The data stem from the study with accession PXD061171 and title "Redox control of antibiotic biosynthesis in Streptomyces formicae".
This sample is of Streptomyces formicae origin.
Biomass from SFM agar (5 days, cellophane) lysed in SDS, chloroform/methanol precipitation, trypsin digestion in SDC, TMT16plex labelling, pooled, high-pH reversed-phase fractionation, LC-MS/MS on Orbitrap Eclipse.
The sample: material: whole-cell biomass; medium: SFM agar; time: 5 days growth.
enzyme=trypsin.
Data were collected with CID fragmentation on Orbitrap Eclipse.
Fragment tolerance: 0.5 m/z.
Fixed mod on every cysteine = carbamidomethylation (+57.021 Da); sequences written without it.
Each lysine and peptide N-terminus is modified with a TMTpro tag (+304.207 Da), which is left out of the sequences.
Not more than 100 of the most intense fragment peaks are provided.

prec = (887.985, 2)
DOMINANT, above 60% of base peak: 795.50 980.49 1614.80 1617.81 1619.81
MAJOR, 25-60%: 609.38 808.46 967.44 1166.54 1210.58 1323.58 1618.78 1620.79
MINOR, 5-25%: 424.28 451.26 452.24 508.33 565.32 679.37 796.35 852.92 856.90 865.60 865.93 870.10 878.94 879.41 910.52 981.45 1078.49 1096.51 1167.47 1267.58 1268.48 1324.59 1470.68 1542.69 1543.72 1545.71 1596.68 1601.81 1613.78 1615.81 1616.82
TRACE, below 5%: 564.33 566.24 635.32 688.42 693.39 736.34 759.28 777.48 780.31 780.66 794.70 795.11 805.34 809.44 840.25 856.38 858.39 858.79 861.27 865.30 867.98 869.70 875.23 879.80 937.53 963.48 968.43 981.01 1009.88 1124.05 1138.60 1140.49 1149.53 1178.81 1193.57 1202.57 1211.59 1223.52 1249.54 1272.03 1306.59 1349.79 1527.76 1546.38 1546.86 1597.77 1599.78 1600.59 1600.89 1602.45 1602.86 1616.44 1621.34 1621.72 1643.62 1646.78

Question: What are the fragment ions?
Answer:
y1	451.26
y2	508.33
y3	609.38
y4	795.50
y5	910.52
y6	967.44
y7	1096.51
y8	1210.58
y9	1323.58
b1	452.24
b2	565.32
b3	679.37
b4	808.46
b6	980.49
b7	1166.54
b8	1267.58
y4-H2O	777.48
y7-H2O	1078.49
y8-NH3	1193.57
b6-NH3	963.48
b7-NH3	1149.53
b8-H2O	1249.54
a1	424.28
parent-H2O++	878.94
b2 13C	566.24
y4 13C	796.35
b4 13C	809.44
y6 13C	968.43
b7 13C	1167.47
y8 13C	1211.59
b8 13C	1268.48

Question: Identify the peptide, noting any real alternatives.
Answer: FLNEGDWTGK [high]